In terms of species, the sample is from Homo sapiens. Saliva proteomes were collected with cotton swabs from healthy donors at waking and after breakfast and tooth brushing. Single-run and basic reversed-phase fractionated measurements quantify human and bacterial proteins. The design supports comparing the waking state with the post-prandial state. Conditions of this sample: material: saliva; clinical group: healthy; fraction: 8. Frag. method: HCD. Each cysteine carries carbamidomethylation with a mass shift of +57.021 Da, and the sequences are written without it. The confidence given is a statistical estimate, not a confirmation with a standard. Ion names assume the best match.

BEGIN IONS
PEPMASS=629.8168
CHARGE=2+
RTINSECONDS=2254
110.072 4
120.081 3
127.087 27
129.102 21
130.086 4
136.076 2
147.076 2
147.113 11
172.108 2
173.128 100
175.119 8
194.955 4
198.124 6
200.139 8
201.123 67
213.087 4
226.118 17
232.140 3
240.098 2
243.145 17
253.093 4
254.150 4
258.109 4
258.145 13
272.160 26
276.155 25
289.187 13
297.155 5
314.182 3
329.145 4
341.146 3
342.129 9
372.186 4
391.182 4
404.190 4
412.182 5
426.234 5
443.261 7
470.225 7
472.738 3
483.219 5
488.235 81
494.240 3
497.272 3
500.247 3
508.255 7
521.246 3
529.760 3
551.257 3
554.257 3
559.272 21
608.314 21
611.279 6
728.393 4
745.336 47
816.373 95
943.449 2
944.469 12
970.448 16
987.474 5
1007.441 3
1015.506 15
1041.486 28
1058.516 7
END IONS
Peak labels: 129.102 (y1-H2O), 130.086 (y1-NH3), 147.113 (y1), 173.128 (a2), 201.123 (b2), 213.087 (int(PD)), 243.145 (int(AK(carb))), 254.150 (b3-H2O), 258.109 (int(ADA)), 258.145 (y2-H2O), 272.160 (b3), 276.155 (y2), 314.182 (int(AK(carb)A)), 329.145 (int(ADAA)), 342.129 (int(PDE)), 391.182 (y3), 426.234 (b4-NH3), 443.261 (b4), 470.225 (y4-H2O), 488.235 (y4), 494.240 (y9++), 497.272 (b5-NH3), 521.246 (y10-NH3++), 529.760 (y10++), 559.272 (y5), 745.336 (y7), 816.373 (y8), 970.448 (y9-NH3), 987.474 (y9), 1041.486 (y10-NH3), 1058.516 (y10)
Ranking:
* SLAK(carb)ADAAPDEK (prob. 0.90)
* (carb)-SLAKADAAPDEK (prob. 0.10)
Too few site-determining ions to place the modification firmly.
PTMs: carbamylation on K4; Error: -0.8 ppm